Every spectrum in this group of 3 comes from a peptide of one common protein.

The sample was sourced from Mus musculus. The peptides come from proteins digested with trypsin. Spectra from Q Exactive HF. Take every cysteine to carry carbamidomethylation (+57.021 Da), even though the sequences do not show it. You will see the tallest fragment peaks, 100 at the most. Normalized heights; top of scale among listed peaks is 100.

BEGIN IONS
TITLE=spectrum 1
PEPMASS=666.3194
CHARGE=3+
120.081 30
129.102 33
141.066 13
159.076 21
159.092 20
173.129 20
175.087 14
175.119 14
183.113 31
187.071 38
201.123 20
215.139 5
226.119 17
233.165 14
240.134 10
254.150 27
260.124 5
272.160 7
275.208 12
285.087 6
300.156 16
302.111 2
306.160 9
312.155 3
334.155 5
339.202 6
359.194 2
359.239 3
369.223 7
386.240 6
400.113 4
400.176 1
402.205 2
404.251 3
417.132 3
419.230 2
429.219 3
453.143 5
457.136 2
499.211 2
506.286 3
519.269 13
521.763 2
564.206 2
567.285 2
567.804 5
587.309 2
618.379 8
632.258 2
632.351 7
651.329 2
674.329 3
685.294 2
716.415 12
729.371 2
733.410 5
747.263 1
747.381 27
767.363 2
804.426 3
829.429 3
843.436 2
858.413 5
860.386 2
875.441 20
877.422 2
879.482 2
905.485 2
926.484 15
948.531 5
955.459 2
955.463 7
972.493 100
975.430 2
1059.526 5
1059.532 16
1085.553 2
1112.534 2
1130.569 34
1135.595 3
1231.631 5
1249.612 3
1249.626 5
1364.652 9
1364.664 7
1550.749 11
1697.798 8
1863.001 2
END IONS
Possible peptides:
* GELFWDDGESKDTIEKK (almost certain)
Assignments: immonium F at 120.081; y1-H2O at 129.102; a2 at 159.076; immonium W at 159.092; b2 at 187.071; a3 at 272.160; y2 at 275.208; b3 at 300.156; y3-H2O at 386.240; y3 at 404.251; int. FWDD at 564.206; y10 2+ at 567.804; y5 at 618.379; y6 at 733.410; y13-NH3 2+ at 767.363; y8 at 948.531; y11 at 1249.626; y12 at 1364.652; y13 at 1550.749; y14 at 1697.798

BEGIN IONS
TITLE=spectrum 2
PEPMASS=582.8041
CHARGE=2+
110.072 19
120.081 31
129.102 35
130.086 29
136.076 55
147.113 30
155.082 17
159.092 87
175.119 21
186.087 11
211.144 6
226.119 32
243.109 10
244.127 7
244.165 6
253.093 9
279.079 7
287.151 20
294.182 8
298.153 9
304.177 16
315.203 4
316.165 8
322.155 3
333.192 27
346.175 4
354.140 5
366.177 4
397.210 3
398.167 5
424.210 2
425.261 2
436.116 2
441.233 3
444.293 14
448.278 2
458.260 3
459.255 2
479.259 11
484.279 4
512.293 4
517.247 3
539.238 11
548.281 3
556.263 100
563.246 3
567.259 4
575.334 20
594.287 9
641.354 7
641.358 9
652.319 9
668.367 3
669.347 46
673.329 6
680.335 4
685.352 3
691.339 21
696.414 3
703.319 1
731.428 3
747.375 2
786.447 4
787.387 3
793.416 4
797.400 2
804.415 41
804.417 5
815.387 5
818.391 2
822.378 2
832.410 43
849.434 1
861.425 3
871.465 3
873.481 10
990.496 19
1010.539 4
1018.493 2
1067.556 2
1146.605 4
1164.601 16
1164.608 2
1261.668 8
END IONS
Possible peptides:
* FRHDLYWK (highly likely)
Assignments: immonium H at 110.072; immonium F at 120.081; y1-H2O at 129.102; y1-NH3 at 130.086; immonium Y at 136.076; y1 at 147.113; immonium W at 159.092; int. HD at 253.093; b2-NH3 at 287.151; b2 at 304.177; y2-NH3 at 316.165; y2 at 333.192; int. HDL at 366.177; b3-NH3 at 424.210; b3 at 441.233; b4-NH3 at 539.238; b4 at 556.263; a5 at 641.354; b5-NH3 at 652.319; b5 at 669.347; a6 at 804.415; b6-NH3 at 815.387; b6 at 832.410; y6 at 861.425; a7 at 990.496; b7 at 1018.493; parent at 1164.601

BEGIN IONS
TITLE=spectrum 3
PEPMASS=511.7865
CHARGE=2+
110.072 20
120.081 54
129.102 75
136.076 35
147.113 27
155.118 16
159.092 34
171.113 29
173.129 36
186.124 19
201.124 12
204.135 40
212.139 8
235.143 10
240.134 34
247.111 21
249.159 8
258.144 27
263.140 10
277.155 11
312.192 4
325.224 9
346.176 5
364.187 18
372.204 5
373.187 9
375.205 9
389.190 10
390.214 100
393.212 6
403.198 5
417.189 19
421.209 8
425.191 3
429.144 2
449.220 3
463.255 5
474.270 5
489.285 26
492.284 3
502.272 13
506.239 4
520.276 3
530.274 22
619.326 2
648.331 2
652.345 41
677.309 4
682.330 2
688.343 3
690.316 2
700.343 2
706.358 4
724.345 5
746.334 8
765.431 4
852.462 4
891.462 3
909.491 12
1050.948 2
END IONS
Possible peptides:
* LGSIYVWGK (almost certain)
Assignments: y1-H2O at 129.102; immonium Y at 136.076; y1 at 147.113; immonium W at 159.092; b2 at 171.113; int. SI-CO at 173.129; y2-H2O at 186.124; int. SI at 201.124; y2 at 204.135; int. YV-CO at 235.143; b3-H2O at 240.134; int. IY-CO at 249.159; b3 at 258.144; int. YV at 263.140; int. IY at 277.155; int. SIY-H2O at 346.176; int. SIY at 364.187; y3-H2O at 372.204; y3-NH3 at 373.187; y3 at 390.214; int. GSIY at 421.209; int. YVW at 449.220; int. SIYV at 463.255; y4 at 489.285; int. YVWG at 506.239; y5 at 652.345; y6 at 765.431; y7 at 852.462; y8 at 909.491

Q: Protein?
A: Sucrase-isomaltase, intestinal (Sis, F8VQM5).